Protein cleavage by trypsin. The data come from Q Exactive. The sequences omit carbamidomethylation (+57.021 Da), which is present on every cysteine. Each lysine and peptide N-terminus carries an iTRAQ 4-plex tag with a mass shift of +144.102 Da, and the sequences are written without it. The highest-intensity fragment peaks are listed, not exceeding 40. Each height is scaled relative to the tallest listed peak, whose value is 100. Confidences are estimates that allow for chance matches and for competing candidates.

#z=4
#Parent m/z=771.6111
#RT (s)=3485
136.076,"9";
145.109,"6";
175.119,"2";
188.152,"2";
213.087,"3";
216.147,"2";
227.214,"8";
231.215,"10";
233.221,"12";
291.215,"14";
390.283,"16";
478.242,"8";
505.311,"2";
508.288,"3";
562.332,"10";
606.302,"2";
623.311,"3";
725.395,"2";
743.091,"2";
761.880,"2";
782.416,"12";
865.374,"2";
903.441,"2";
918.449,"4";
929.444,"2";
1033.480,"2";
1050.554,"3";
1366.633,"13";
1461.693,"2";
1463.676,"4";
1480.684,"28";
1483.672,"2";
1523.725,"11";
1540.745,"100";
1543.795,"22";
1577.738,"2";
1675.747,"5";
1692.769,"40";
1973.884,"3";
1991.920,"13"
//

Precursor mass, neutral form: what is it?
It is 3082.415 Da, since (m/z − 1.00728) × 4 gives that value.

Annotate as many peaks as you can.
291.22: y1 +K, 390.28: y2 +V, 505.31: y3 +D, 562.33: y4 +G, 725.40: y5 +Y, 782.42: y6 +G, 929.44: y7 +M(ox), 216.15: b1 +A, 478.24: b3 +FD, 606.30: b4 +Q, 865.37: b7 +SGD, 1480.68: b11, 1577.74: b12 +P, 1692.77: b13 +D, 1991.92: b16 +IAD, 1463.68: b11-17, 1675.75: b13-17, 188.15: a1, 213.09: int(PD), 136.08: Imm-Y, 145.11: intact tag

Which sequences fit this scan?
AFDQSGDKNDNPDIADYM(ox)GYGDVK
Posterior probability: 0.99